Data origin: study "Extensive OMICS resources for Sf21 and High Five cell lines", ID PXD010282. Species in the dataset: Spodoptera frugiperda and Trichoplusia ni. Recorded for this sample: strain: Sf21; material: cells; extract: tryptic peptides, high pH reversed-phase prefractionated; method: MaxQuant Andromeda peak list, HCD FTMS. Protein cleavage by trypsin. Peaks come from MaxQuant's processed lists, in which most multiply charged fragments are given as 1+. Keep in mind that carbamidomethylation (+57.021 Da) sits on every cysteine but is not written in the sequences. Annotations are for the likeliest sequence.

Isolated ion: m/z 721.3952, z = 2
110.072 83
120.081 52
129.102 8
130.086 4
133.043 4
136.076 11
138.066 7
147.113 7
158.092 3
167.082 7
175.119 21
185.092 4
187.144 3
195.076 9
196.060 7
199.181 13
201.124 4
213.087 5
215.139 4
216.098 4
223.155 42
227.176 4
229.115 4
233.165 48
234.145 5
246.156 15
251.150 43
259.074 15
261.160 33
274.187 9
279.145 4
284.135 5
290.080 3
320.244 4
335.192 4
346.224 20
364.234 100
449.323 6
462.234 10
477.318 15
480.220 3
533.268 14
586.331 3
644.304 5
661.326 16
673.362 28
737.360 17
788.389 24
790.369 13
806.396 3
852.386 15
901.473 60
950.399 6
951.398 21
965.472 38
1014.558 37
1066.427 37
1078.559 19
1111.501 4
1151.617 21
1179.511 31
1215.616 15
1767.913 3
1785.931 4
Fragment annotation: y(1) +R = 175.119 | y(4) +GM(ox)T = 480.220 | y(7) +SGI = 737.360 | y(8) +D = 852.386 | y(9) +I = 965.472 | y(10) +I = 1078.559 | y(11) +H = 1215.616 | b(2) +LL = 227.176 | b(3) +H = 364.234 | b(4) +I = 477.318 | y(1)-NH3 = 158.092 | y(6)-CH4SO = 586.331 | y(7)-CH4SO = 673.362 | y(8)-CH4SO = 788.389 | y(9)-CH4SO = 901.473 | y(10)-CH4SO = 1014.558 | y(11)-CH4SO = 1151.617 | b(3)-H2O = 346.224 | a(2) = 199.181 | a(4) = 449.323 | Imm-H = 110.072
Best hit: LLHIIDSGIGM(ox)TR
Certainty: confident
Competing matches: none found
Modified residues: oxidation on M11 | Formula: C62H108N18O19S | Error: -0.0 ppm | Intensity explained: 50% | Backbone bonds with an ion: 7 of 12 | Measured neutral mass: 1440.776 Da | Order taken from the database: S7-I9, G10-T12